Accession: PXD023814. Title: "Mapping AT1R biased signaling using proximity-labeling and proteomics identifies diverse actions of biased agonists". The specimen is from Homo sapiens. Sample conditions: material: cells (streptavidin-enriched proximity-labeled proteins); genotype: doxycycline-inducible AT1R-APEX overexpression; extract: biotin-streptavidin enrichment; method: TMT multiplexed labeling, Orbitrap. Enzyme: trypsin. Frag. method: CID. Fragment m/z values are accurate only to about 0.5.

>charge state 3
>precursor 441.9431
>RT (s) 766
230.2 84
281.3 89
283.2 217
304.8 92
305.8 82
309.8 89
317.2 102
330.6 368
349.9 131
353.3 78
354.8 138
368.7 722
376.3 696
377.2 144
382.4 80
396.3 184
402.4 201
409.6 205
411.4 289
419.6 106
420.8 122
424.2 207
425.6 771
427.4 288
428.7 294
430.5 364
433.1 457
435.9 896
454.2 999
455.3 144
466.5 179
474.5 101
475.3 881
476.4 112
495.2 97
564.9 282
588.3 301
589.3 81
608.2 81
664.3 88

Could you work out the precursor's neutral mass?
First m/z − 1.00728, then × 3: 1322.807 Da.

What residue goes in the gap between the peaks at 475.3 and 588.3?
Difference 113.0, in line with leucine or isoleucine (L/I) (residue mass 113.1).

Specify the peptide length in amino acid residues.
The peptide has 8 residues.

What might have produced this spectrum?
(tmt)-SHPGQIVK(tmt)
ID confidence: 99%

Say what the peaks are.
b4 2+	304.8
b1	317.2
b5 2+	368.7
y1	376.3
y1 13C	377.2
b6 2+	425.6
b2	454.2
b2 13C	455.3
y2	475.3
y2 13C	476.4
y3	588.3
y3 13C	589.3
b4	608.2

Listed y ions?
y1, y2 and y3.

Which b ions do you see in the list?
b1, b2, b4, b5 and b6.

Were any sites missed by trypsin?
Count: 0.

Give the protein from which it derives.
DnaJ homolog subfamily A member 1 (DNAJA1, P31689), residues 289 to 296.